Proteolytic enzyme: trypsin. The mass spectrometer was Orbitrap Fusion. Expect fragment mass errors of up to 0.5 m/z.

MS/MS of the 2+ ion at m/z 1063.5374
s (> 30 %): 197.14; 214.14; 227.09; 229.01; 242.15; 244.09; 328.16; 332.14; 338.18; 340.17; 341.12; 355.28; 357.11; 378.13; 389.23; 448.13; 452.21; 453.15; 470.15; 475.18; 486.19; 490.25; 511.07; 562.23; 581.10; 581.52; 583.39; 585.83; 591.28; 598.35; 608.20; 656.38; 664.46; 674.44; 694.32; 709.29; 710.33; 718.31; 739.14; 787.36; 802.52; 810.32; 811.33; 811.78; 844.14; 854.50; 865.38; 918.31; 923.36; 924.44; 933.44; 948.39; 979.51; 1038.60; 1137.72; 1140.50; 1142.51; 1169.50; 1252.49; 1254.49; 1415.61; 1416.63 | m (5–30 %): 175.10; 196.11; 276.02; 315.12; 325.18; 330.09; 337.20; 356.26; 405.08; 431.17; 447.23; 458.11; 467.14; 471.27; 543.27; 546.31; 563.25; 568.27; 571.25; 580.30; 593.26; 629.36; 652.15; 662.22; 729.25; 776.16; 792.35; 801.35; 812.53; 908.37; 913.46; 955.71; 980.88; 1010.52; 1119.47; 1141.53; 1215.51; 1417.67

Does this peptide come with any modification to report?
No, nothing to report.

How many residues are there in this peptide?
Number of residues: 18.

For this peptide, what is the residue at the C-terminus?
Lysine [K].

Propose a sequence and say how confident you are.
QIIDQIYDTLLTFDDQGK (confident, 99%)

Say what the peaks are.
242.15: b2
453.15: b4-NH3
562.23: y5
452.21: b4-H2O
810.32: y7
923.36: y8
470.15: b4
598.35: b5
332.14: y3
924.44: y8 isotope
338.18: b3-NH3
709.29: y6
214.14: a2
1415.61: y12
1137.72: y10
694.32: b6-NH3
1252.49: y11
355.28: b3
337.20: b3-H2O
315.12: y3-NH3
447.23: y4
563.25: y5 isotope
1119.47: y10-H2O
792.35: y7-H2O
580.30: b5-H2O

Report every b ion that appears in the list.
b2, b3, b4 and b5.

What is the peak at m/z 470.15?
The peak at m/z 470.15 comes from b4, that is, the first 4 residues (QIID), charge 1+.